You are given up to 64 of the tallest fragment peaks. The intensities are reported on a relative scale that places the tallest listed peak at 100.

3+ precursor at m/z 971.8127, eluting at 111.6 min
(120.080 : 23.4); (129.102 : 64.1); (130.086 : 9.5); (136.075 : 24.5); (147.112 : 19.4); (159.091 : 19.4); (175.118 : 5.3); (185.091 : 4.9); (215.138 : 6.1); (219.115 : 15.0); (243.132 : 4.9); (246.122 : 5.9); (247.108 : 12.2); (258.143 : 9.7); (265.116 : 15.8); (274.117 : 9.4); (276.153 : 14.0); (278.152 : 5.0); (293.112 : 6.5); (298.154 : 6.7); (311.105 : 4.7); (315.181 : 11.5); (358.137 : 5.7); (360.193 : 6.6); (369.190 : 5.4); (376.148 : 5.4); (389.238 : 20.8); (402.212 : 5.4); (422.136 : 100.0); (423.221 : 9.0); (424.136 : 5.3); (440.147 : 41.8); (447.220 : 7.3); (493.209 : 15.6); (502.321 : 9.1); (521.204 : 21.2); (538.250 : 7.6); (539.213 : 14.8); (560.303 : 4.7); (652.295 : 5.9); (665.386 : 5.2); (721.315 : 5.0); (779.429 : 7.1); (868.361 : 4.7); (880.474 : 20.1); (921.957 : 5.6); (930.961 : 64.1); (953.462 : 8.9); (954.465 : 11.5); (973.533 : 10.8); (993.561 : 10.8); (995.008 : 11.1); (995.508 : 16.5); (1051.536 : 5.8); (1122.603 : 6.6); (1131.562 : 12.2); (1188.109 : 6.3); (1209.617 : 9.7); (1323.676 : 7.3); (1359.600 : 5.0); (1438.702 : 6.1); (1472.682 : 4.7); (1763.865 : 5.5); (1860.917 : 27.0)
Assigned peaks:
ion	m/z
y1 +K	147.11
y2 +E	276.15
y3 +I	389.24
y4 +I	502.32
y5 +Y	665.39
y6 +N	779.43
y7 +T	880.47
y8 +I	993.56
y9 +E	1122.60
y12 +GGS	1323.68
y13 +D	1438.70
y16 +PLD	1763.87
y17 +P	1860.92
y17(2+)	930.96
y18(2+) +K	995.01
y20(2+) +SW	1131.56
y21(2+) +I	1188.11
b2 +EY	293.11
b3 +M(+15.99)	440.15
b4 +V	539.21
b5 +I	652.30
y1-H2O	129.10
y1-NH3	130.09
y2-H2O	258.14
y17-H2O(2+)	921.96
b3-CH4SO	376.15
b3-H2O	422.14
b4-H2O	521.20
b6-H2O	721.32
a2	265.12
internal IT	215.14
internal M(+15.99)V-CO	219.12
internal EI	243.13
internal SW-CO	246.12
internal M(+15.99)V	247.11
internal SW	274.12
internal YM(+15.99)	311.11
internal WK	315.18
internal M(+15.99)VI	360.19
internal SWK	402.21
internal PPLD	423.22
internal PPLDD	538.25
Imm-Y	136.08
Imm-W	159.09
y18(2+) iso1	995.51
Interpretation: EYM(+15.99)VISWKPPLDDGGSEITNYIIEK
Chance of being right: 0.99
Other candidates: none
Chemical formula: C132H201N29O43S
Error: +0.3 ppm
Matched intensity: 83%
Cleavages seen: 18 of 24
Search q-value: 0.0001
Organism: Mus musculus
Residues the ladder does not order: E1-Y2, S6-W7, P10-D12, G14-S16

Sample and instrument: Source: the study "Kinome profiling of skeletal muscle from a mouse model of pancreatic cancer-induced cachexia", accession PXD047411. This sample is of Mus musculus origin. The proteins underwent trypsin digestion. The peptide ions were fragmented by HCD; the mass spectrometer was Q Exactive HF.